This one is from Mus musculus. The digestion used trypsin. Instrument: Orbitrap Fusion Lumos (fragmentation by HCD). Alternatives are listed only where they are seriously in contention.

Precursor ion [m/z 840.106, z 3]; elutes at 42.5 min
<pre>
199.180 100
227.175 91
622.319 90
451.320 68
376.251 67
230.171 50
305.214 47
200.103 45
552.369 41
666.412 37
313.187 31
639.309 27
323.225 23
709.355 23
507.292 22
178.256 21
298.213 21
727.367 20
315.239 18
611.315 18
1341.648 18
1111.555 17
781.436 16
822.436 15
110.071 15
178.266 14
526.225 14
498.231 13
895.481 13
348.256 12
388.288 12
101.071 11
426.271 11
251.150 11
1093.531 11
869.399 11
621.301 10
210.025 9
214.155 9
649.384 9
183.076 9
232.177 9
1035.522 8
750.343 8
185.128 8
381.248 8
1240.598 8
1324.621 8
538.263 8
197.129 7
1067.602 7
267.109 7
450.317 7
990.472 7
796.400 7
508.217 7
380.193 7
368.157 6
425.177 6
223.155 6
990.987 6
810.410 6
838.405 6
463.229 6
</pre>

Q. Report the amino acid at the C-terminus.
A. Lysine [K].

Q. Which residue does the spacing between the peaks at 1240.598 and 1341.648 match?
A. The gap comes to 101.050. The residue that fits is threonine (T), residue mass 101.048.

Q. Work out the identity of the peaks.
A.
101.071: imm(Q)
110.071: imm(H)
199.180: a2
227.175: b2
298.213: b3
305.214: whole tag
313.187: internal LAQ
368.157: internal TEH
380.193: internal EHL
425.177: internal GTEH
426.271: b4
451.320: y1
552.369: y2
649.384: y3-NH3
666.412: y3
781.436: y4
796.400: y11++
895.481: y5
990.472: y15++
1111.555: y7
1240.598: y8
1324.621: y9-NH3
1341.648: y9

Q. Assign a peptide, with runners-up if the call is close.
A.
  ILAQITGTEHLTESENDNTK[TMTpro] (0.99)

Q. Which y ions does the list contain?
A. y1, y2, y3, y4, y5, y7, y8, y9, y11 and y15.

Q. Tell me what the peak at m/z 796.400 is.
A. That peak, m/z 796.400, is y11++: the last 11 residues (HLTESENDNTK), charge 2+.

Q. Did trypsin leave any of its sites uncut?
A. No, none.

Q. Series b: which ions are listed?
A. b2, b3 and b4.